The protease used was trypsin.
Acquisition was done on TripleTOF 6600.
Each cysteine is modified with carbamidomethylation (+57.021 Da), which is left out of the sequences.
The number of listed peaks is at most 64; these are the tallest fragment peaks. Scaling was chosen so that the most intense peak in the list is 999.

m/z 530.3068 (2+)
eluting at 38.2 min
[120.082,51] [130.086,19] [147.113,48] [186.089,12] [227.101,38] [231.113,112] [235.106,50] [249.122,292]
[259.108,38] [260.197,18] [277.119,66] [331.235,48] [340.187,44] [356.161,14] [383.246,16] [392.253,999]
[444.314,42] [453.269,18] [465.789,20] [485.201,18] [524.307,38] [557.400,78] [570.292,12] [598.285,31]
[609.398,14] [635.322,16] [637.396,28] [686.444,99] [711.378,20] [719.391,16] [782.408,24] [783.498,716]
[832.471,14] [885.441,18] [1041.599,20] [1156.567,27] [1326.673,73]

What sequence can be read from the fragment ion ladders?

The neutral mass is 1058.599 Da for the 2+ precursor at m/z 530.3068.

From the C-terminus, the y series, with water plus one proton (19.018) as its origin:
y1 147.113: +128.095 = K
y2 260.197: +113.084 = L/I
y3 331.235: +71.038 = A
y4 444.314: +113.079 = L/I
y5 557.400: +113.086 = L/I
y6 686.444: +129.044 = E
y7 783.498: +97.054 = P
From the last y ion to the whole peptide (MH+): 276.11 = possibly E + F (order not shown)

Sequence with mass gaps: [276.11 Da]PELLALK. Read L as L or I.

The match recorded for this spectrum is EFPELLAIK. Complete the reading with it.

EF weighs 276.111, for the gap of 276.11.
The whole peptide comes to 1058.601 Da, against 1058.599 measured.

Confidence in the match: 0.99
Peak labels: y1 at 147.113, y2 at 260.197, y3 at 331.235, y4 at 444.314, y5 at 557.400, y6 at 686.444, y7 at 783.498, y7++ at 392.253, y8++ at 465.789, b2 at 277.119, y1-NH3 at 130.086, y7-H2O++ at 383.246, b2-H2O at 259.108, b3-H2O at 356.161, b4-H2O at 485.201, b5-H2O at 598.285, b6-H2O at 711.378, b7-H2O at 782.408, a2 at 249.122, internal-PE at 227.101, internal-PEL at 340.187, internal-PELL at 453.269, internal-PELLA at 524.307, internal-PELLAI at 637.396, imm(F) at 120.082